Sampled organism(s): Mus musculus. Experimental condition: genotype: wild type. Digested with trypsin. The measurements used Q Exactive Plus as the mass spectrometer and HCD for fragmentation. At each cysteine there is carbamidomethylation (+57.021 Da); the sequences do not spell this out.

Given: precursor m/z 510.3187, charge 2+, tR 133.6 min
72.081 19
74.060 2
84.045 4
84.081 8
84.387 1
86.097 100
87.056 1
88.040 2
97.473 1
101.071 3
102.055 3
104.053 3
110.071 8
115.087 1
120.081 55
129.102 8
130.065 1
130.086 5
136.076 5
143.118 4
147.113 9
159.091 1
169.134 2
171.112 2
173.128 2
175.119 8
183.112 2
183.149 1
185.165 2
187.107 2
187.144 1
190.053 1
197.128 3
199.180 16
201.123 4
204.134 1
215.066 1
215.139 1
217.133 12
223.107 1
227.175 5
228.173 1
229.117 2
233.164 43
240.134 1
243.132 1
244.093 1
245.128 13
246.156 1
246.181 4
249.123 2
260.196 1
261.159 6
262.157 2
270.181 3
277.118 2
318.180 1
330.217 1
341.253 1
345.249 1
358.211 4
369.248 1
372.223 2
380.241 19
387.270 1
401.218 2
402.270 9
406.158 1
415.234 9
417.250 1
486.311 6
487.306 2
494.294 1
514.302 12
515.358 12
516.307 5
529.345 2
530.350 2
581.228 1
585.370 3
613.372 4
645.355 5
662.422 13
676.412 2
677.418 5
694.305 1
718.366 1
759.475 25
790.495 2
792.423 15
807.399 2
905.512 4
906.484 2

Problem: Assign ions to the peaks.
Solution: 147.113 y1 +K, 246.181 y2 +V, 345.249 y3 +V, 402.270 y4 +G, 515.358 y5 +I, 662.422 y6 +F, 759.475 y7 +P, 380.241 y7^2, 261.159 b2 +FI, 358.211 b3 +P, 129.102 y1-H2O, 130.086 y1-NH3, 233.164 a2, 330.217 a3, 143.118 IG-CO internal, 171.112 IG internal, 217.133 PF-CO internal, 245.128 PF internal, 270.181 IGV internal, 318.180 FIG internal, 369.248 IGVV internal, 415.234 PFIG internal, 417.250 FIGV internal, 514.302 PFIGV internal, 613.372 PFIGVV internal, 72.081 imm. V, 84.081 imm. K-NH3, 86.097 imm. L/I, 120.081 imm. F

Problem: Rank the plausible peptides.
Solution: {"FIPFIGVVK": "confident"}

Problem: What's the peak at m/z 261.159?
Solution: Identity of m/z 261.159: b2 - the first 2 residues (FI), charge 1+.